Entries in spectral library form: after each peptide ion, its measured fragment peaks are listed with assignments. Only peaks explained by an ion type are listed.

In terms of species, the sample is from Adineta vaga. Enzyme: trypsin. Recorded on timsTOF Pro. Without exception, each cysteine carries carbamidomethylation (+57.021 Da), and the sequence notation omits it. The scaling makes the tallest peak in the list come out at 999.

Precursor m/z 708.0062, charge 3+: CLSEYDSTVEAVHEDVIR
246.127 605 a2
274.124 169 b2
361.155 127 b3
387.271 312 y3
490.198 129 b4
495.176 126 internal SEYD
502.299 70 y4
534.274 74 y9++
583.814 127 y10++
631.342 375 y5
634.339 294 y11++
677.856 154 y12++
701.989 80 p-H2O+++
702.324 128 p-NH3+++
735.376 883 y13++
768.400 851 y6
816.898 368 y14++
817.397 467 y14++ iso1
867.469 440 y7
872.415 134 y15-H2O++
881.415 112 y15++
881.920 160 y15++ iso1
915.924 153 y16-H2O++
924.936 999 y16++
938.505 278 y8
981.463 146 y17++
1067.558 503 y9
1166.633 106 y10
1267.664 142 y11
ID confidence: 90%

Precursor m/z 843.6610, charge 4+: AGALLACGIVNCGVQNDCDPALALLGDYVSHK
285.192 78 a4
313.186 230 b4
353.220 75 internal PALA
358.138 122 internal QND
371.206 101 y3
384.226 112 internal GIVN
398.277 245 a5
426.273 292 b5
430.210 116 internal CGIV
431.172 100 internal VNCG
469.311 63 a6
497.309 333 b6
633.334 210 y5
657.339 313 b7
692.387 499 y13++
696.349 67 b8-H2O
714.359 265 b8
748.365 103 y6
749.898 91 y14++
799.449 181 a9
805.382 999 y7
827.444 462 b9
829.915 83 y15++
887.432 222 y16++
918.464 603 y8
926.511 252 b10
944.450 181 y17++
999.473 181 y18-H2O++
999.973 350 y18-NH3++
1000.467 538 y18-NH3++ iso1
1008.477 441 y18++
1031.551 333 y9
1040.556 83 b11
1041.556 97 b11 iso1
1086.527 193 y20++
1102.594 504 y10
1257.604 120 b13
1273.091 80 y23++
1383.762 168 y13
ID confidence: 99%

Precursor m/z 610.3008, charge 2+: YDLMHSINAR
241.113 22 internal MH-CO
246.158 29 y2
251.101 54 a2
269.106 33 internal MH
279.098 136 b2
315.167 14 internal SIN
340.187 40 y6-H2O++
343.175 30 y3-NH3
349.192 211 y6++
360.198 49 y3
364.192 22 a3
392.183 197 b3
405.706 12 y7-H2O++
414.711 98 y7++
452.228 14 internal HSIN
456.263 10 y4-NH3
462.247 12 y8-H2O++
462.742 21 y8-NH3++
469.225 20 internal LMHS
471.255 114 y8++
473.287 123 y4
497.222 19 internal DLMH
519.762 29 y9-H2O++
528.767 164 y9++
542.306 30 y5-H2O
543.288 19 y5-NH3
560.317 772 y5
601.294 77 p-H2O++
632.286 94 a5
660.282 65 b5
679.361 53 y6-H2O
680.350 79 y6-NH3
697.375 999 y6
719.316 14 a6
729.307 18 b6-H2O
747.311 36 b6
810.403 14 y7-H2O
811.387 15 y7-NH3
828.415 341 y7
842.387 15 b7-H2O
860.398 12 b7
924.478 17 y8-NH3
941.498 115 y8
1056.525 62 y9
ID confidence: 99%